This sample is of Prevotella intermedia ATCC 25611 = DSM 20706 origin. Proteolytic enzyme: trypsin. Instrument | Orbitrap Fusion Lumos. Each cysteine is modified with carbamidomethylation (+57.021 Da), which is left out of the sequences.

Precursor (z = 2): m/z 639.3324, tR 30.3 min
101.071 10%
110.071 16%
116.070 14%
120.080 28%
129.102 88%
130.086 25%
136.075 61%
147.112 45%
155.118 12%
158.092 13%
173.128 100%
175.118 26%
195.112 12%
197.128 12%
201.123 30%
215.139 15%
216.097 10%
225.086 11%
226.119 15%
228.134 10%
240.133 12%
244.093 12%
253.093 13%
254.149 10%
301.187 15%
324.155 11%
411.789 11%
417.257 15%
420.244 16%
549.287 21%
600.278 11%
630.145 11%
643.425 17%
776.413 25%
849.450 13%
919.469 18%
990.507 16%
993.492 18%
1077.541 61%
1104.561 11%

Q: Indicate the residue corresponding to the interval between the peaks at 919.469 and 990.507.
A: Gap 71.038: alanine (A), residue mass 71.037.

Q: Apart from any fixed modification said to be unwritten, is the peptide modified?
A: Yes: methylation on E5.

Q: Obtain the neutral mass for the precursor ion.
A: From (m/z − 1.00728) × 2 we get 1276.650 Da.

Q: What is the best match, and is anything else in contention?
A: {"SLSAE[+14.0157]NIEATTK": "90%"}

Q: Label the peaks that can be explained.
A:
- y1-18, 129.102
- y1-17, 130.086
- y1, 147.112
- a2, 173.128
- b2, 201.123
- int(NI), 228.134
- y4, 420.244
- y5, 549.287
- y7, 776.413
- y8, 919.469
- y9, 990.507
- y10, 1077.541

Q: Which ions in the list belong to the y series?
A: y1, y4, y5, y7, y8, y9 and y10.

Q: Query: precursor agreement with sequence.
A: Calculated m/z 639.3328 implies an error of -0.6 ppm.

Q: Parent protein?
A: Phosphoserine phosphatase (serB, A0AAJ3RRL5), residues 112 to 123; number of other genes with the same peptide: 1.